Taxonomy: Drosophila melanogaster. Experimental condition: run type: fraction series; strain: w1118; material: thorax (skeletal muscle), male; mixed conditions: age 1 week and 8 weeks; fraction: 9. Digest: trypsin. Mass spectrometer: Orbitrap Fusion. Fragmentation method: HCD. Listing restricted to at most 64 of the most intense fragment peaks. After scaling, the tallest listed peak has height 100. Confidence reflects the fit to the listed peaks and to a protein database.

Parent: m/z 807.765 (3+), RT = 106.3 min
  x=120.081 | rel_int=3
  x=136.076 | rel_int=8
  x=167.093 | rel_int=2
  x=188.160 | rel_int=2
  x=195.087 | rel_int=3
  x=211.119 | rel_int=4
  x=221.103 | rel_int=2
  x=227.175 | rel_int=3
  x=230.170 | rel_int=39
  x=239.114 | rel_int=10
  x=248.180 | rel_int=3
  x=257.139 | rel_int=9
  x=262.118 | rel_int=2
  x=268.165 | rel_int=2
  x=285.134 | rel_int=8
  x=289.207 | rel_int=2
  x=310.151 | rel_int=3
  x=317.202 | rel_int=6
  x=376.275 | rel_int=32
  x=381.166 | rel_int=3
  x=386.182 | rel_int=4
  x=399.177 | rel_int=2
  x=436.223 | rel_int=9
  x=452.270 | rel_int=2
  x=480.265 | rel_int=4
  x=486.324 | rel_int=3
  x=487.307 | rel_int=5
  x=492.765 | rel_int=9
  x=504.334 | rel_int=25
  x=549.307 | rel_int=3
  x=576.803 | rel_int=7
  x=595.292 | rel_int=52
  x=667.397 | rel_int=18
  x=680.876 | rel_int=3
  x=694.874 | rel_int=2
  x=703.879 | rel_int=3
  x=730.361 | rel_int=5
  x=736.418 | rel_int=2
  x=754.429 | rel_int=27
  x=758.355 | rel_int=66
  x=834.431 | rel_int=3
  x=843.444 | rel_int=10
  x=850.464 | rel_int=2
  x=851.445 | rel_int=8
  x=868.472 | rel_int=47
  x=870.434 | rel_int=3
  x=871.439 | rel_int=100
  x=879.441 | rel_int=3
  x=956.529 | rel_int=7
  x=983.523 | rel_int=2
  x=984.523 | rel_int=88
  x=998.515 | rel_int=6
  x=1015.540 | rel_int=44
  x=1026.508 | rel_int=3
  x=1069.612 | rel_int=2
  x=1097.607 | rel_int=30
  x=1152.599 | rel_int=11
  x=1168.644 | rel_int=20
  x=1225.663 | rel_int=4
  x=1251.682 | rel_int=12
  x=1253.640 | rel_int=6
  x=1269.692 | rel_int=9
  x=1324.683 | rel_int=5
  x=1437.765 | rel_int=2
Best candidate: (+229.16)-SYDYLLLATHFNSYQK(+229.16) (99%)
Modified residues: a TMT 6/10/11-plex tag on the N-terminus and a TMT 6/10/11-plex tag on K16
Monoisotopic mass: 2420.2782 Da
Matched intensity: 94%
Protein: Ferritin light chain (Fer2LCH, Q9VA83)
Residues: 69-84
Organism: Drosophila melanogaster
Measured neutral mass: 2420.273 Da
Marked peaks:
120.08	imm(F)
136.08	imm(Y)
211.12	int(TH-CO)
221.10	int(TH-H2O)
227.18	int(LL)
230.17	whole tag
239.11	int(TH)
257.14	int(HF-CO)
262.12	int(FN)
285.13	int(HF)
289.21	a1+
310.15	int(ATH)
317.20	b1+
376.28	y1+
386.18	int(THF)
399.18	int(HFN)
452.27	a2+
480.27	b2+
486.32	y2-H2O+
487.31	y2-NH3+
504.33	y2+
576.80	y7++
595.29	b3+
667.40	y3+
694.87	b10-H2O++
703.88	b10++
730.36	a4+
736.42	y4-H2O+
754.43	y4+
758.36	b4+
834.43	b12++
843.44	a5+
850.46	y5-H2O+
851.45	y5-NH3+
868.47	y5+
871.44	b5+
956.53	a6+
984.52	b6+
998.52	y6-NH3+
1015.54	y6+
1069.61	a7+
1097.61	b7+
1152.60	y7+
1168.64	b8+
1251.68	b9-H2O+
1253.64	y8+
1269.69	b9+
1324.68	y9+
1437.77	y10+